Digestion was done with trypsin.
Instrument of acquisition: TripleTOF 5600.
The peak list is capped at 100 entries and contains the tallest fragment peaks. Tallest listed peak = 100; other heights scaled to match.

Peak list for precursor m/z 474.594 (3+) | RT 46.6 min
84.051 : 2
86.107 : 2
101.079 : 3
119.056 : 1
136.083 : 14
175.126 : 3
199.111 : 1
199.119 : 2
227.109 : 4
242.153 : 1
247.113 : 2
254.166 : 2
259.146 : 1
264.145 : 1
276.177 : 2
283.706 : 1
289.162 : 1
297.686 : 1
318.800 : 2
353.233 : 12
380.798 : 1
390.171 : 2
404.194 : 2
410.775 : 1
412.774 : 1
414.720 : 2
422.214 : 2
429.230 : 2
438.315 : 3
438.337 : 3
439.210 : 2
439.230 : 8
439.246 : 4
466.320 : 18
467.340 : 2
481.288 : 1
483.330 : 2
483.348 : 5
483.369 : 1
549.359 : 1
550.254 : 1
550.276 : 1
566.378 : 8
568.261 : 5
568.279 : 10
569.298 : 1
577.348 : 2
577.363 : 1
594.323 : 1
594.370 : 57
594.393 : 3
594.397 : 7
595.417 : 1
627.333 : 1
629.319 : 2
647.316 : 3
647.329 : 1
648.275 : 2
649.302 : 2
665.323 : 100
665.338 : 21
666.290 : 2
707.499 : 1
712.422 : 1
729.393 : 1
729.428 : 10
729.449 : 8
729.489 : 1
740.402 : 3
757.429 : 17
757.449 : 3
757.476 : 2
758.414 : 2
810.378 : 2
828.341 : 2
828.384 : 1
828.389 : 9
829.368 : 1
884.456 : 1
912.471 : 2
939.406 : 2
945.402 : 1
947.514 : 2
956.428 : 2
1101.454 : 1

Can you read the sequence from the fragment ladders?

The neutral mass of the precursor (m/z 474.594, 3+) is 1420.760 Da.

y ions read from the C-terminal end; the starting point is water plus a proton (19.018):
y1 175.126: +156.108 = R
y2 276.177: +101.051 = T
y3 439.230: +163.053 = Y
y4 568.279: +129.049 = E
y5 665.323: +97.044 = P
y6 828.389: +163.066 = Y
y7 956.428: +128.039 = Q
Last y ion to whole peptide (MH+): 465.34 = a gap that this step does not resolve

b ions: N-terminus first, starting mass one proton (1.007):
b2 254.166: +253.159 = a gap that fits P + R (order open)
b3 353.233: +99.067 = V
b4 466.320: +113.087 = L/I
b5 594.370: +128.050 = Q
b6 757.429: +163.059 = Y

These singly charged ions give only part of the sequence: [gap 253.159]VLQYPEYTR. I and L are not distinguished.

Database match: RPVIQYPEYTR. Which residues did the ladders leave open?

The gap of 253.159 is RP, calculated 253.154.
Total: 1420.746 Da calculated, 1420.760 Da from the precursor.

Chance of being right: 99%
Marked peaks: 665.323 y5 | 594.370 b5 | 466.320 b4 | 757.429 b6 | 353.233 b3 | 568.279 y4 | 828.389 y6 | 566.378 a5 | 439.230 y3 | 729.449 a6 | 438.315 a4 | 740.402 b6-NH3 | 647.316 y5-H2O | 175.126 y1 | 276.177 y2 | 956.428 y7 | 390.171 internal YPE | 254.166 b2 | 422.214 y3-NH3 | 577.348 b5-NH3 | 939.406 y7-NH3 | 648.275 y5-NH3 | 810.378 y6-H2O | 242.153 internal IQ | 297.686 b5^2 | 550.254 y4-H2O | 259.146 y2-NH3